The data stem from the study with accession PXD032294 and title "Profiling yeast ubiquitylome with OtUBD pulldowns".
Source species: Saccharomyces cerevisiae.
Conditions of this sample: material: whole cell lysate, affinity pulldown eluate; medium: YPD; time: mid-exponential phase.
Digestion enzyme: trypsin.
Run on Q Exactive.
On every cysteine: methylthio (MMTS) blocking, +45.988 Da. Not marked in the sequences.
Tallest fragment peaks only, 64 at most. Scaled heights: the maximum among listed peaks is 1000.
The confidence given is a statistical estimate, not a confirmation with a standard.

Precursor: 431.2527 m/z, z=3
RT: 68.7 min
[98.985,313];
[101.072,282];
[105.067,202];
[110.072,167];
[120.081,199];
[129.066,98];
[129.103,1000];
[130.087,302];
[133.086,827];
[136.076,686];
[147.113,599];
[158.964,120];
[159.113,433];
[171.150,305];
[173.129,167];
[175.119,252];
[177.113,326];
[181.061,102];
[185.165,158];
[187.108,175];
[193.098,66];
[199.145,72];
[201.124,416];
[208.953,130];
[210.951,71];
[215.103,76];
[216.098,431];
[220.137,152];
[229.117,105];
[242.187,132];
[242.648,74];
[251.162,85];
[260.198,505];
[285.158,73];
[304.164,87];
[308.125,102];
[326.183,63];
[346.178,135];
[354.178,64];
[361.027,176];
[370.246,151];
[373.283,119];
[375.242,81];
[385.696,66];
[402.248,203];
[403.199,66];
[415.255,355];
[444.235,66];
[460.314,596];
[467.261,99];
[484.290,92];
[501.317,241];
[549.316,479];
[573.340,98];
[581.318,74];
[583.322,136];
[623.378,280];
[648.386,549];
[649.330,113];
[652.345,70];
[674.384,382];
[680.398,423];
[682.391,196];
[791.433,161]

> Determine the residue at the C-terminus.
K (lysine).

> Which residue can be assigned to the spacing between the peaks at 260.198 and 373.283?
The difference is 113.085, which corresponds to leucine or isoleucine (L/I), residue mass 113.084.

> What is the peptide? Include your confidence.
LKGANQGYSLLK - 90%

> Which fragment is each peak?
y1: 147.113
y2: 260.198
y3: 373.283
y4: 460.314
y5: 623.378
y6: 680.398
b2: 242.187
b4: 370.246
b5: 484.290
b5²⁺: 242.648
y1-H2O: 129.103
y1-NH3: 130.087
y7-NH3: 791.433
y11-NH3²⁺: 581.318
b4-NH3²⁺: 177.113
b5-NH3: 467.261
b7-NH3: 652.345
b7-H2O²⁺: 326.183
internal GYS: 308.125
imm Q: 101.072
imm Y: 136.076

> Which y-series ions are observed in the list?
y1, y2, y3, y4, y5 and y6.

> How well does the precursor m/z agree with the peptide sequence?
Computed m/z 431.2505, giving +5.2 ppm error.

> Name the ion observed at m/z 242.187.
Assignment for m/z 242.187: b2, i.e. the first 2 residues (LK), charge 1+.